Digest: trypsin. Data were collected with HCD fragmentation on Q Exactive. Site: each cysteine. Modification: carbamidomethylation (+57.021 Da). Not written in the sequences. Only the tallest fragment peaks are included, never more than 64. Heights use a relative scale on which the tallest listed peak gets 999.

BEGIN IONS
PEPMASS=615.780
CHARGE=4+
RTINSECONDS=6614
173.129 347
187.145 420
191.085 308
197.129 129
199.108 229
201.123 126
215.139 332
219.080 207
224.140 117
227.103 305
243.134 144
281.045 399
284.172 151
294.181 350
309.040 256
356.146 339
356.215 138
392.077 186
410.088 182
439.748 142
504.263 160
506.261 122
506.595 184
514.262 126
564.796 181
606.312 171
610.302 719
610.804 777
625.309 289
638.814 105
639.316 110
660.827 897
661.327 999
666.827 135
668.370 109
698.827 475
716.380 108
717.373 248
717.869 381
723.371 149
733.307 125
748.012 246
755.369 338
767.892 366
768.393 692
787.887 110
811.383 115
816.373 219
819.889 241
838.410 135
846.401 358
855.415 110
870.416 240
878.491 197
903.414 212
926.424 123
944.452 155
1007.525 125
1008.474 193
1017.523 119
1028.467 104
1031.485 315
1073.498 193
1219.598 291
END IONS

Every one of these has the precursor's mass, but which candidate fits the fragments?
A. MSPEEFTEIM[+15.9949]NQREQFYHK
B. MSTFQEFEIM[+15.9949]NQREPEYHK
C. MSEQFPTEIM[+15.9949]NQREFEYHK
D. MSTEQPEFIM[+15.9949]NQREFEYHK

The answer is MSPEEFTEIM[+15.9949]NQREQFYHK, option A. The b and y ions that match come to 11 for A, 3 for B, 4 for C and 4 for D.

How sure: 0.99
Annotation: a(2) = 191.085 | b(2) = 219.080 | y(2) = 284.172 | y(7) 2+ = 504.263 | y(9) 2+ = 625.309 | y(10)-CH4SO 2+ = 666.827 | y(10) 2+ = 698.827 | y(11)-CH4SO 2+ = 723.371 | y(17) 3+ = 748.012 | y(11) 2+ = 755.369 | y(12)-CH4SO 2+ = 787.887 | y(12)-NH3 2+ = 811.383 | y(12) 2+ = 819.889 | y(13)-CH4SO 2+ = 838.410 | y(13) 2+ = 870.416 | y(7) = 1007.525 | y(15) 2+ = 1008.474